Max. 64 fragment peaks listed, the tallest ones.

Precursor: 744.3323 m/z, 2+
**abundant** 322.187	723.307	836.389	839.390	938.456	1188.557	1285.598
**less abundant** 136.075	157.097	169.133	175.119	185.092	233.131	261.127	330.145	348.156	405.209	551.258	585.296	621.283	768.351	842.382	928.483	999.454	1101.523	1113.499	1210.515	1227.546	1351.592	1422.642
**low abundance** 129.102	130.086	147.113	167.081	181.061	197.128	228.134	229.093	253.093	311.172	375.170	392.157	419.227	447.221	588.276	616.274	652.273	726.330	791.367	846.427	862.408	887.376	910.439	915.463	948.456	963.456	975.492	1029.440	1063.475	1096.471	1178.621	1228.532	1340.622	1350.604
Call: M[Oxidation]LNNYIGDNDFR
Estimated probability: 99%
Elemental formula: C63H94N18O22S; Theoretical neutral mass: 1486.6511 Da; Matched intensity: 39%; Bond coverage: 9 of 11; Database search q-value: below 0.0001; Measured neutral mass: 1486.650 Da; Order not shown by the fragments: G7-D8, N9-D10
Peak labels:
- 136.075: imm Y
- 175.119: y1+
- 197.128: b2-CH4SO+
- 233.131: a2+
- 261.127: b2+
- 311.172: b3-CH4SO+
- 322.187: y2+
- 375.170: b3+
- 392.157: internal NNY
- 551.258: y4+
- 588.276: b5-CH4SO+
- 652.273: b5+
- 723.307: y6+
- 836.389: y7+
- 999.454: y8+
- 1096.471: y9-NH3+
- 1113.499: y9+
- 1210.515: y10-NH3+
- 1227.546: y10+
- 1340.622: y11+

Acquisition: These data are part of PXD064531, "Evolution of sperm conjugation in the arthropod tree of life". Recorded for this sample: organism: Cuerna striata; material: spermatostyles (pooled from several males); extract: SDS-PAGE gel slice, in-gel tryptic digest; fraction: gel slice 3. The protease used was trypsin. Measurements were performed with Orbitrap Fusion Lumos as the instrument.